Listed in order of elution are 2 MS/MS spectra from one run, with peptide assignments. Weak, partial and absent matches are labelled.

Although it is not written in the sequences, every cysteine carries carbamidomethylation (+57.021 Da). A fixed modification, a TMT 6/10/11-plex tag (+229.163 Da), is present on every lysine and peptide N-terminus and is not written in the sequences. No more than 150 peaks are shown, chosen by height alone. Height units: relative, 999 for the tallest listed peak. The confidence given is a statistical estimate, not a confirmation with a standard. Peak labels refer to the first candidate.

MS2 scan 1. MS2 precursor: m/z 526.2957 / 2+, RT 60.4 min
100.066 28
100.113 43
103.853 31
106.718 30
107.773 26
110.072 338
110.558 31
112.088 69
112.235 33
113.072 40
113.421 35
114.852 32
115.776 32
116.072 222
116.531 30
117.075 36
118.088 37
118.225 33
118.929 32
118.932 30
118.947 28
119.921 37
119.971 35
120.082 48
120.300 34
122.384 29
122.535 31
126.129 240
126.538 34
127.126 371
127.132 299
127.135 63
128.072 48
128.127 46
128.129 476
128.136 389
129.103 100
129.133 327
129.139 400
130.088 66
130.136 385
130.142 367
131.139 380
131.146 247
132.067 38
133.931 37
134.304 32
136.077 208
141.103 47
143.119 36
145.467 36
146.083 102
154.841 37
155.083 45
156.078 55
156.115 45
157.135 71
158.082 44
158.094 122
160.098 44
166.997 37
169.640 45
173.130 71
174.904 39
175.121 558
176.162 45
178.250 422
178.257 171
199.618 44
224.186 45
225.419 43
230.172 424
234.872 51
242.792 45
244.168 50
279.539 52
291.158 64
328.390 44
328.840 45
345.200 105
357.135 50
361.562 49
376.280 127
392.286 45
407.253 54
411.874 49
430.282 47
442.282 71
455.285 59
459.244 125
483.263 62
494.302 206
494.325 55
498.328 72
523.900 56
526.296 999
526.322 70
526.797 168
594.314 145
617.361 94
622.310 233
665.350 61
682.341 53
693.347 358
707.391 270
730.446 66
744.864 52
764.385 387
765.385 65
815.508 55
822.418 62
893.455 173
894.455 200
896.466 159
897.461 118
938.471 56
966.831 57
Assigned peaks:
- y1, 175.12
- y4, 430.28
- y6, 707.39
- b1, 345.20
- b2, 459.24
- b3, 622.31
- b4, 693.35
- b5, 764.39
- y1-NH3, 158.09
- a3, 594.31
- a4, 665.35
- p 2+, 526.30
- R-NH3 immonium, 112.09
- Y immonium, 136.08
- whole tag, 230.17
- tag reporter, 126.13
- tag reporter, 127.13
- tag reporter, 127.13
- tag reporter, 127.14
- tag reporter, 128.13
- tag reporter, 128.13
- tag reporter, 128.14
- tag reporter, 129.13
- tag reporter, 129.14
- tag reporter, 130.14
- tag reporter, 130.14
- tag reporter, 131.14
- tag reporter, 131.15
- p 2+ isotope, 526.80
- b5 isotope, 765.39
Proposed sequence: DNYAALR, probability 65%
Precursor neutral mass: 1050.577 Da

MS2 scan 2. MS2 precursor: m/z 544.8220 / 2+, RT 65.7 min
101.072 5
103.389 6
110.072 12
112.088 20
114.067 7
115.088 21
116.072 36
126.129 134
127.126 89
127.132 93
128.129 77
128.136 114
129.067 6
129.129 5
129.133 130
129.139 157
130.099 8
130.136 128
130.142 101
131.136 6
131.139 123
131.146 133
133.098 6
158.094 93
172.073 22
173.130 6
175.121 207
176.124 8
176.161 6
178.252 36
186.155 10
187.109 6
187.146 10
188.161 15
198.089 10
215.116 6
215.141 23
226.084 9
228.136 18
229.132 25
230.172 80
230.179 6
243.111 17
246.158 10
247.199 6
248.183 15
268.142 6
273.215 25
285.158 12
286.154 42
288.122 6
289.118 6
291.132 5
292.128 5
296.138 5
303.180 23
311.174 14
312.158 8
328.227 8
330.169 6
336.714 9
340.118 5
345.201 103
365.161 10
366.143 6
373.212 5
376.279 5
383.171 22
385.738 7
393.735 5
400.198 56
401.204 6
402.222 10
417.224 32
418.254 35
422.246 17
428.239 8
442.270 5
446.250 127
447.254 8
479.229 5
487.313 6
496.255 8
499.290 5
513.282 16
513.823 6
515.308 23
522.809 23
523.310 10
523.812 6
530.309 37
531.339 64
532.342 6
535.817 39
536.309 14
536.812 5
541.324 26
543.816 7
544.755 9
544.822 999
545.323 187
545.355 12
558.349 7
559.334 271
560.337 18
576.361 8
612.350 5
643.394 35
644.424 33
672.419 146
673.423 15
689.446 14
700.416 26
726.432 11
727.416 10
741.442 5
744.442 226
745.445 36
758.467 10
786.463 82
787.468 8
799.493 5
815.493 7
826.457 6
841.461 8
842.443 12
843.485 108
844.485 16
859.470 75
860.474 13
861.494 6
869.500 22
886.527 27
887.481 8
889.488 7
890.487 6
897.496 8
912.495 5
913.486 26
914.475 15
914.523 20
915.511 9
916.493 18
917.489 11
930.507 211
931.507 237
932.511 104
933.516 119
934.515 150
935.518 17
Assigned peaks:
- y1, 175.12
- y2, 246.16
- y3, 303.18
- y4, 417.22
- y5, 530.31
- y6, 643.39
- y7, 744.44
- b1, 345.20
- b2, 446.25
- b3, 559.33
- b4, 672.42
- b5, 786.46
- b6, 843.49
- b7, 914.52
- y1-NH3, 158.09
- y2-NH3, 229.13
- y3-NH3, 286.15
- y4-NH3, 400.20
- y5-NH3, 513.28
- y7-H2O, 726.43
- y7-NH3, 727.42
- b2-H2O, 428.24
- b3-H2O, 541.32
- b6-NH3, 826.46
- b7-NH3, 897.50
- a2, 418.25
- a3, 531.34
- a4, 644.42
- a5, 758.47
- a6, 815.49
- a7, 886.53
- p-H2O 2+, 535.82
- p-NH3 2+, 536.31
- p 2+, 544.82
- int(GA-CO), 101.07
- int(GA), 129.07
- int(NG), 172.07
- int(TL-CO), 187.15
- int(TL), 215.14
- int(LN), 228.14
- int(NGA), 243.11
- int(LNG), 285.16
- int(TLL), 328.23
- int(TLLN), 442.27
- R-NH3 immonium, 112.09
- whole tag, 230.17
- tag reporter, 126.13
- tag reporter, 127.13
- tag reporter, 127.13
- tag reporter, 128.13
- tag reporter, 128.14
- tag reporter, 129.13
- tag reporter, 129.13
- tag reporter, 129.14
- tag reporter, 130.14
- tag reporter, 130.14
- tag reporter, 131.14
- tag reporter, 131.14
- tag reporter, 131.15
- y1 isotope, 176.12
- y4-NH3 isotope, 401.20
- b2 isotope, 447.25
- a3 isotope, 532.34
- p-NH3 2+ isotope, 536.81
- p 2+ isotope, 545.32
- b3 isotope, 560.34
- b4 isotope, 673.42
- y7 isotope, 745.45
- b5 isotope, 787.47
- b6 isotope, 844.49
Proposed sequence: DTLLNGAR, probability 98%
Precursor neutral mass: 1087.629 Da

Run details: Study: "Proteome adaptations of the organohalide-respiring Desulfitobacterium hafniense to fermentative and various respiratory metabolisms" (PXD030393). Species of origin: Desulfitobacterium hafniense DCB-2. Conditions of this sample: strain: DCB-2; material: cells; extract: OFF-Gel peptide fraction; fraction: 08. Protease for the digest: trypsin. MS instrument: Orbitrap Fusion Lumos | fragmentation: HCD.